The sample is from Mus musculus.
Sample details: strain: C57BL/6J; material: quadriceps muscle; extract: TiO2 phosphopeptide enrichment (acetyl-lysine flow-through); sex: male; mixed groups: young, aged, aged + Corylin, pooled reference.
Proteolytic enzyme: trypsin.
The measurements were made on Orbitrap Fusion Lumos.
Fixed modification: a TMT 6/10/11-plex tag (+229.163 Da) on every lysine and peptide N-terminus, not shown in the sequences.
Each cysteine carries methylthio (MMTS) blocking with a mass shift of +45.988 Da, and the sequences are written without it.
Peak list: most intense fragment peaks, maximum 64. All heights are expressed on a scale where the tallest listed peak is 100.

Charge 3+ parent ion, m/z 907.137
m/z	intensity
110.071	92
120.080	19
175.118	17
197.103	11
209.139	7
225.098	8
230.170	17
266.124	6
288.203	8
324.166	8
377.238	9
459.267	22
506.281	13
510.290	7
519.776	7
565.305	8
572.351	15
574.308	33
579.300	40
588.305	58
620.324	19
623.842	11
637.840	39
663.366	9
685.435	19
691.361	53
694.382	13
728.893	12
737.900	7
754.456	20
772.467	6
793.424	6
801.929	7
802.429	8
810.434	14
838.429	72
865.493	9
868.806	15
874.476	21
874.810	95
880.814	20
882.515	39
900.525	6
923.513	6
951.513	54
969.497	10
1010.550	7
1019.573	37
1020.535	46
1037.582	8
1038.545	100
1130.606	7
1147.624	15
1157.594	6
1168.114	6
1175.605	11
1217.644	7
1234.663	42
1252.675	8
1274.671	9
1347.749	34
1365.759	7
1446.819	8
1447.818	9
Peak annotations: 175.118 is y1, 288.203 is y2, 459.267 is y4, 572.351 is y5, 685.435 is y6, 377.238 is b1, 506.281 is b2, 620.324 is b3, 691.361 is b4, 838.429 is b5, 951.513 is b6, 1038.545 is b7, 1175.605 is b8, 588.305 is b8^2, 1274.671 is b9, 637.840 is b9^2, 694.382 is b10^2, 737.900 is b11^2, 801.929 is b12^2, 754.456 is y7-98, 882.515 is y8-98, 1019.573 is y9-98, 510.290 is y9-98^2, 1147.624 is y10-98, 1234.663 is y11-98, 1347.749 is y12-98, 1446.819 is y13-98, 1020.535 is b7-18, 1157.594 is b8-18, 579.300 is b8-18^2, 728.893 is b11-18^2, 663.366 is a4, 810.434 is a5, 923.513 is a6, 1010.550 is a7, 874.476 is parent-98^3, 197.103 is internal-SH-28, 225.098 is internal-SH, 266.124 is internal-QH, 324.166 is internal-SHV, 110.071 is H immonium, 120.080 is F immonium, 230.170 is intact tag, 802.429 is b12^2 M+1, 1447.818 is y13-98 M+1
Best match: FENAFLSHVISQHQS[Phospho]LLGNIR
Probability correct: 99%
Chemical formula: C116[13C]4H189N33[15N]O36P
Bond coverage: 17 of 20
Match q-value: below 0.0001
Protein match: ATP synthase F(1) complex subunit alpha, mitochondrial (Atp5f1a, Q03265)
Protein's organism: Mus musculus
Order not fixed by the main ion series: H13-S15, G18-N19